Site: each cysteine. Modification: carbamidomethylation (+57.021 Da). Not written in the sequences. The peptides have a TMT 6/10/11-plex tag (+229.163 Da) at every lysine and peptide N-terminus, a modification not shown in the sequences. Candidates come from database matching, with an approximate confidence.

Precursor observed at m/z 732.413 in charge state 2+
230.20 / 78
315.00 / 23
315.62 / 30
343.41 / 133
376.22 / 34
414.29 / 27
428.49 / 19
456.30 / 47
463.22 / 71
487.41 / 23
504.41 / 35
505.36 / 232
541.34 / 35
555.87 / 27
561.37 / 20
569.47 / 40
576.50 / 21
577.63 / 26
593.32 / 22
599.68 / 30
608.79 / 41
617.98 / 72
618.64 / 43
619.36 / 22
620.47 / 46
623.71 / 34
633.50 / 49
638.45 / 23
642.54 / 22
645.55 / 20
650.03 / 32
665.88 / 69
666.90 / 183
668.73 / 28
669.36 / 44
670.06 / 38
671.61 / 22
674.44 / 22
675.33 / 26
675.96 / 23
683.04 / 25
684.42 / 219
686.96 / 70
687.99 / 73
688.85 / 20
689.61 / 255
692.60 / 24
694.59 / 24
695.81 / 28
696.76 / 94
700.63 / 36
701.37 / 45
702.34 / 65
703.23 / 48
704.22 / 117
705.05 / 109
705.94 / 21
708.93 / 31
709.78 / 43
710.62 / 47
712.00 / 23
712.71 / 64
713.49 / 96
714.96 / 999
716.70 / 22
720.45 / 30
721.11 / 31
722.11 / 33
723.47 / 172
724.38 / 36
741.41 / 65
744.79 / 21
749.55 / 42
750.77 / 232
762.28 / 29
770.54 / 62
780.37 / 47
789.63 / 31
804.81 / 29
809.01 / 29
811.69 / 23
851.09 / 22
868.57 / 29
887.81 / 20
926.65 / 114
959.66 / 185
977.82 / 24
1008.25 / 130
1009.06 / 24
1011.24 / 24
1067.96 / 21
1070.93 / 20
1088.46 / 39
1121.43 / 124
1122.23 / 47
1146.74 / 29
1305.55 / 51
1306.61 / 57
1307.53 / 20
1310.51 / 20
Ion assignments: 343.41 [b1] | 376.22 [y1] | 428.49 [a2] | 456.30 [b2] | 505.36 [y2] | 541.34 [a3] | 569.47 [b3] | 620.47 [y3] | 684.42 [b4] | 723.47 [p-H2O^2] | 762.28 [y4-H2O] | 780.37 [y4] | 959.66 [b6] | 1008.25 [y6] | 1009.06 [y6 isotope] | 1088.46 [b7] | 1121.43 [y7] | 1122.23 [y7 isotope]
First choice: IILDCDEK, almost certain
PTMs: only the fixed ones
Molecular formula: C58[13C]8H112N12[15N]2O20S
Matched intensity: 25%
Cleavages seen: 7 of 7
Observed mass: 1462.811 Da

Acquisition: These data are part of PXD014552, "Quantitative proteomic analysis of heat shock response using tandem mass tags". Sample species: Saccharomyces cerevisiae. Sample conditions: run type: fraction series; method: TMT 2-plex, multinotch SPS-MS3, Orbitrap Fusion; fraction: super-fraction 2. Fragment masses are of low resolution, good to about 0.5 m/z.